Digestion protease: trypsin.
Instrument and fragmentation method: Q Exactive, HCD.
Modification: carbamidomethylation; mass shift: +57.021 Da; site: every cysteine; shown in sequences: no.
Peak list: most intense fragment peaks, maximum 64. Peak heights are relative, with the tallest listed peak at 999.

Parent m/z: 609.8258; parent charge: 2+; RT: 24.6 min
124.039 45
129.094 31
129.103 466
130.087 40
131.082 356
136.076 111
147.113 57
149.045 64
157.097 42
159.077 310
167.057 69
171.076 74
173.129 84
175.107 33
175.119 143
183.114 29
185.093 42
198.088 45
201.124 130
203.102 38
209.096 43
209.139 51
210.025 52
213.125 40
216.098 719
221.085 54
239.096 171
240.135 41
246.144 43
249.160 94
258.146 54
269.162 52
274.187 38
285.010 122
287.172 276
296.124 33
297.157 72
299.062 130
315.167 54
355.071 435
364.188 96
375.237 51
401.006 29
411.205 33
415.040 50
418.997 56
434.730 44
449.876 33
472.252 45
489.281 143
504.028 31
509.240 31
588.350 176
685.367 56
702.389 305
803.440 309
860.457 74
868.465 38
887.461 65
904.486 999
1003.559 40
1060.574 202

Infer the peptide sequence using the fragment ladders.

Precursor (2+) at m/z 609.8258: neutral mass 1217.637 Da.

y ions read from the C-terminal end; the starting point is water plus a proton (19.018):
y1 175.119: +156.101 = R
y2 274.187: +99.068 = V
y3 375.237: +101.050 = T
y4 489.281: +114.044 = N
y5 588.350: +99.069 = V
y6 702.389: +114.039 = N
y7 803.440: +101.051 = T
y8 904.486: +101.046 = T
y9 1003.559: +99.073 = V
y10 1060.574: +57.015 = G
From the end of the y ladder to the whole peptide (MH+): 158.07 = a gap that may be A + S, or G + T (this step gives no order)

The b series is read from the N-terminus and starts from a proton (1.007):
b2 159.077: +158.070 = a gap that may be A + S, or G + T (this step gives no order)
b3 216.098: +57.021 = G
b4 315.167: +99.069 = V

The steps fix {158.070}GVTTNVNTVR, where a mass stands for residues that they leave open.

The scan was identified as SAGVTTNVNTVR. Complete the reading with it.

158.070 = SA (calculated 158.069)
Total: 1217.636 Da calculated, 1217.637 Da from the precursor.

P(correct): 0.99
Annotation: y8 at 904.486; b3 at 216.098; internal-GV-CO at 129.103; a2 at 131.082; b2 at 159.077; y7 at 803.440; y6 at 702.389; a4 at 287.172; y10 at 1060.574; y5 at 588.350; y4 at 489.281; y1 at 175.119; internal-VT at 201.124; internal-VT-CO at 173.129; b4-H2O at 297.157; y8-NH3 at 887.461; y6-NH3 at 685.367; internal-GVT at 258.146; b4 at 315.167; y3 at 375.237; y4-NH3 at 472.252; b3-H2O at 198.088; internal-GV at 157.097; internal-TT-H2O at 185.093; internal-GVT-H2O at 240.135; y9 at 1003.559; y2 at 274.187; internal-TT at 203.102; internal-TT-CO at 175.107; internal-VT-H2O at 183.114